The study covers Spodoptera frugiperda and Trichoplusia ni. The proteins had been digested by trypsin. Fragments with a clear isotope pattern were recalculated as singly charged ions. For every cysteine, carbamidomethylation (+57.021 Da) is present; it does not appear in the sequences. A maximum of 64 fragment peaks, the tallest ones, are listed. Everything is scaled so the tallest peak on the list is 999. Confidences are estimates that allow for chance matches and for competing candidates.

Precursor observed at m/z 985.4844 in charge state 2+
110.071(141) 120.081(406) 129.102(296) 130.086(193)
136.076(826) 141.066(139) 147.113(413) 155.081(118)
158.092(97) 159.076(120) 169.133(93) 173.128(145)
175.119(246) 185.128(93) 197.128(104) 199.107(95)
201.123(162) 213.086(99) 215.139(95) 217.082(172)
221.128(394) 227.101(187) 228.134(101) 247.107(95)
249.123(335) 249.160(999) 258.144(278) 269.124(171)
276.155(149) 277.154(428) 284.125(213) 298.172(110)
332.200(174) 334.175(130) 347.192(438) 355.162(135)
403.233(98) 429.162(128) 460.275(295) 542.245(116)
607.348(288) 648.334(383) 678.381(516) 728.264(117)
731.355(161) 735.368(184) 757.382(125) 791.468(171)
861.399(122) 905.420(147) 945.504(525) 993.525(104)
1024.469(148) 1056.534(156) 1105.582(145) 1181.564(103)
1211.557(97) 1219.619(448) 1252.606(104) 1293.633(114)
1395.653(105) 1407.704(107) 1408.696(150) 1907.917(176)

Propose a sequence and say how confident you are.
YIGTQGGGMDQAIAFLAEK
Match confidence: 99%
Lower-ranked matches: none close

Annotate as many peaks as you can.
y1 = 147.113, y2 = 276.155, y3 = 347.192, y4 = 460.275, y5 = 607.348, y6 = 678.381, y7 = 791.468, y10 = 1105.582, y14 = 1407.704, b2 = 277.154, b3 = 334.175, y1-H2O = 129.102, y1-NH3 = 130.086, y2-H2O = 258.144, a2 = 249.160, int GT-H2O = 141.066, int GT = 159.076, int AI = 185.128, int AIAF = 403.233, F immonium = 120.081, Y immonium = 136.076, y14 M+1 = 1408.696

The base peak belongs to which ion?
m/z 249.160 is identified as a2, representing the first 2 residues (YI), charge 1+, minus CO.

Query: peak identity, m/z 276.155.
Peak at m/z 276.155, assigned y2: the last 2 residues (EK), charge 1+.